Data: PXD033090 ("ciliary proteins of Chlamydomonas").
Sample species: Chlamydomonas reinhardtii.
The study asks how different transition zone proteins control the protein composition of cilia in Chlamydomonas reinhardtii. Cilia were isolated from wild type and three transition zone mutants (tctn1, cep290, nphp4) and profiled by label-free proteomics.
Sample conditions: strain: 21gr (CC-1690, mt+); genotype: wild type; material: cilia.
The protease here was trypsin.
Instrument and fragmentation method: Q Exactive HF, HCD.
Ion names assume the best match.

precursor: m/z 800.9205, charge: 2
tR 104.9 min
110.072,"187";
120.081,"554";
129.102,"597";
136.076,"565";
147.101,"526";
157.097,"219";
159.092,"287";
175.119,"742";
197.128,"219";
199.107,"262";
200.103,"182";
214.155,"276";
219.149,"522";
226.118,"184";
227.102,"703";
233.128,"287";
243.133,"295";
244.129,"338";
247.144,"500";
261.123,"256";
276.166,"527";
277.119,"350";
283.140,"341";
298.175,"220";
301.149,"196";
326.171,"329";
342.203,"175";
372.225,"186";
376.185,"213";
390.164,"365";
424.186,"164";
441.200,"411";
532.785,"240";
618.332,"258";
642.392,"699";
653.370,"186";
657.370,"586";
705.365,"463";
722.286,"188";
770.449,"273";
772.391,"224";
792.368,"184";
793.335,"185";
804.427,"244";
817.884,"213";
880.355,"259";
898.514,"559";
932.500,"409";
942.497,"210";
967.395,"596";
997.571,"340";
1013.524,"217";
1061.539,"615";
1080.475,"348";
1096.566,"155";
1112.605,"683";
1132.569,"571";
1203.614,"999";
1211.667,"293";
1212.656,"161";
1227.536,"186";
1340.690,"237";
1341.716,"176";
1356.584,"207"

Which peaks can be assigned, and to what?
136.076: imm Y
175.119: y1+
233.128: a2+
261.123: b2+
298.175: PLS internal
326.171: PEV internal
390.164: b3+
441.200: PEVD internal
642.392: y6+
770.449: y7+
898.514: y8+
997.571: y9+
1112.605: y10+
1211.667: y11+
1340.690: y12+

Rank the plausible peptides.
YPEVDVQQPLSVAR
ID confidence: 99%
Probable co-eluting peptide: GVSGVAAEQVSGSLWR (2+), giving b2+ 157.097, b3+ 244.129, b4+ 301.149, y5+ 618.332, y6+ 705.365, y9+ 1061.539, y10+ 1132.569, y11+ 1203.614